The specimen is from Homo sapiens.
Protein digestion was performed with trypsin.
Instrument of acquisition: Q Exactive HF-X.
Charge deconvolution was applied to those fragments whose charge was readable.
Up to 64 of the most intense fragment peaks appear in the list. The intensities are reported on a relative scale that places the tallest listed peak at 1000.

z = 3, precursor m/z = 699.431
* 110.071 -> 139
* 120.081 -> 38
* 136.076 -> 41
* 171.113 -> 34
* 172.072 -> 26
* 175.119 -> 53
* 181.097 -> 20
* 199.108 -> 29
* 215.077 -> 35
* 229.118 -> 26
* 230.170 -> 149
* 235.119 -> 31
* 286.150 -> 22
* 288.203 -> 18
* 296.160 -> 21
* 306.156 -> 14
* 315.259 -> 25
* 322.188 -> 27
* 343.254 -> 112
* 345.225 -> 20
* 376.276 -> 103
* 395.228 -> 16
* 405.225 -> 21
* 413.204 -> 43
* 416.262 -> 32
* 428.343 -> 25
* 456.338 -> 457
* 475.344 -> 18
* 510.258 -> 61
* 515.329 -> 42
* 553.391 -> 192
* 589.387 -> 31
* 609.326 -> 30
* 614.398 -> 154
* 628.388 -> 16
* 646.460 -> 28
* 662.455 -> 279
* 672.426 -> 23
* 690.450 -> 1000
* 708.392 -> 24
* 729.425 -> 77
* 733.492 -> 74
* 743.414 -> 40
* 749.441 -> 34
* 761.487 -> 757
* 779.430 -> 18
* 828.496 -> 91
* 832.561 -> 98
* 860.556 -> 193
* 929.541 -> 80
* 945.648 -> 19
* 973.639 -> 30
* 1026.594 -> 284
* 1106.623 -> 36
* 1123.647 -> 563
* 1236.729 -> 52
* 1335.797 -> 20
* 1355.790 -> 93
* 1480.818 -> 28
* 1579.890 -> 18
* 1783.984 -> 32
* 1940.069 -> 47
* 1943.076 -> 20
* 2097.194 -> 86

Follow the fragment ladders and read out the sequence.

Neutral mass 2095.271 Da (precursor m/z 699.431, 3+).

y ions, from the C-terminus, starting at water plus a proton (19.018):
y1 175.119: +156.101 = R
y3 345.225: +170.106 = a gap that fits A + V, or G + L/I (order open)
y4 416.262: +71.037 = A
y5 515.329: +99.067 = V
y6 614.398: +99.069 = V
y7 729.425: +115.027 = D
y8 828.496: +99.071 = V
y9 929.541: +101.045 = T
y10 1026.594: +97.053 = P
y11 1123.647: +97.053 = P
y12 1236.729: +113.082 = L/I
y13 1335.797: +99.068 = V
Difference between MH+ and the last y ion: 760.48 = an open gap

b series, reading in from the N-terminus, initial value a proton (1.007):
b1 343.254: +342.247 = L/I with the terminal +229.16
b2 456.338: +113.084 = L/I
b3 553.391: +97.053 = P
b4 690.450: +137.059 = H
b5 761.487: +71.037 = A
b6 860.556: +99.069 = V
b7 973.639: +113.083 = L/I

Putting the steps together: (tmt)-LLPHAVLPPTVDVVA<gap 170.106>R. This is not a full sequence. Leu and Ile weigh the same, so both are written L.

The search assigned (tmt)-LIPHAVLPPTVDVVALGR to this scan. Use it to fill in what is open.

170.106 Da is LG, whose residues add up to 170.106.
Whole peptide: calculated 2095.272 Da, measured 2095.271.

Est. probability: 99%
Assignments:
110.071  immonium H
171.113  internal AV
175.119  y1
181.097  internal PT-H2O
199.108  internal PT
230.170  tag ion
235.119  internal PH
296.160  internal PPT
306.156  internal PHA
315.259  a1
343.254  b1
345.225  y3
395.228  internal PPTV
405.225  internal PHAV
413.204  internal PTVD
416.262  y4
428.343  a2
456.338  b2
510.258  internal PPTVD
515.329  y5
553.391  b3
609.326  internal PPTVDV
614.398  y6
662.455  a4
690.450  b4
729.425  y7
733.492  a5
761.487  b5
828.496  y8
832.561  a6
860.556  b6
929.541  y9
945.648  a7
973.639  b7
1026.594  y10
1106.623  y11-NH3
1123.647  y11
1236.729  y12
1335.797  y13